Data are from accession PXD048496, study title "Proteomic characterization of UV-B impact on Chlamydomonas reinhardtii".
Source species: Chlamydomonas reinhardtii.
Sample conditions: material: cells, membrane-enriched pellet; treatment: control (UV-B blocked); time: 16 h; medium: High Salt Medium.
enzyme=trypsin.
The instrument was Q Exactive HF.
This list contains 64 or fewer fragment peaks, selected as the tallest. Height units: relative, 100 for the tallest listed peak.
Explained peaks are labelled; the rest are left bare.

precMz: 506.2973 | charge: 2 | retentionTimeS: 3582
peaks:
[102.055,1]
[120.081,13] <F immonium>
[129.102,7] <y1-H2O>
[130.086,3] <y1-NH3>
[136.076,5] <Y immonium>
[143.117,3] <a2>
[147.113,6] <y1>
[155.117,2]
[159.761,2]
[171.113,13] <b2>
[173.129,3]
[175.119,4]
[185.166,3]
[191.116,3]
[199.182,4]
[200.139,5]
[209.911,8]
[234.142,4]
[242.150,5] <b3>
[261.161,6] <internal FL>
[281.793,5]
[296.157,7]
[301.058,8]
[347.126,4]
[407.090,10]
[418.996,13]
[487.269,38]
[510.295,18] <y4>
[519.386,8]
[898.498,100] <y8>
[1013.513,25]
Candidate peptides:
1. LGAFLSYIK (prob. 98%)
Modifications: none; Monoisotopic mass: 1010.5801 Da; Precursor error: -0.0 ppm; Explained intensity: 53%; Cleavages seen: 5 of 8; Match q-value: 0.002; Protein match: RRM domain-containing protein (CHLRE_12g546700v5, A0A2K3D6H8); Location: 305-313; Neutral mass: 1010.580 Da